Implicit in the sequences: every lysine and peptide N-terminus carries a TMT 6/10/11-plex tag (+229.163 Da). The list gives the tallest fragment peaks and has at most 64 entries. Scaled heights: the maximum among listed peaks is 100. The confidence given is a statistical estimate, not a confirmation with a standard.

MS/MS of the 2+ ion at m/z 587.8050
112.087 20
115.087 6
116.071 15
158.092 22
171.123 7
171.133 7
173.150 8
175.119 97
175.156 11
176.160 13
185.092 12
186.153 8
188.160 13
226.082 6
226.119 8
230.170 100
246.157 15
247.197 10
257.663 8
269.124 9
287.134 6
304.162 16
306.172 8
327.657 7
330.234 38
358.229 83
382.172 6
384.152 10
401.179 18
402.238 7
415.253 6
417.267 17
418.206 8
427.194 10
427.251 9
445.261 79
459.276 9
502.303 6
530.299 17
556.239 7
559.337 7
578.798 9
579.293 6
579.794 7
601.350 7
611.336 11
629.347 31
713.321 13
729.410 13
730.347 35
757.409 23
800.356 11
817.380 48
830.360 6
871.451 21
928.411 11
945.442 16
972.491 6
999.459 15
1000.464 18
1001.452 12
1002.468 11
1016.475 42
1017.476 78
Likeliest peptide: QSPSQNER
Probability: 0.99
Intensity explained: 64%
Cleavages seen: 6 of 7
Source protein: Adenomatous polyposis coli protein (APC, P25054)
Residues: 1041-1048
Annotation:
  175.119 y1
  304.162 y2
  418.206 y3
  730.347 y6
  817.380 y7
  358.229 b1
  445.261 b2
  629.347 b4
  757.409 b5
  871.451 b6
  158.092 y1-NH3
  287.134 y2-NH3
  401.179 y3-NH3
  713.321 y6-NH3
  800.356 y7-NH3
  427.251 b2-H2O
  611.336 b4-H2O
  330.234 a1
  417.267 a2
  601.350 a4
  729.410 a5
  578.798 precursor-H2O++
  579.293 precursor-NH3++
  185.092 int SP
  427.194 int PSQN
  556.239 int PSQNE
  112.087 imm(R-NH3)
  230.170 cleaved tag
  579.794 precursor-NH3++ iso1

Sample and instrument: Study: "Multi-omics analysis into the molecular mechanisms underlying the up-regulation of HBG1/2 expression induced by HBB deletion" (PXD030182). The sample is from Homo sapiens. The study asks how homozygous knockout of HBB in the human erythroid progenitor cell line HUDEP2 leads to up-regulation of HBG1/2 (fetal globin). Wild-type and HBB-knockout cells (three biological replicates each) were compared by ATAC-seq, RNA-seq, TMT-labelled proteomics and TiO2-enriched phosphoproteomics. Conditions of this sample: strain: HUDEP2; material: cells; mixed conditions: wild type and HBB knockout. The protease used was trypsin. The spectra come from LTQ Orbitrap, and fragmentation was by HCD.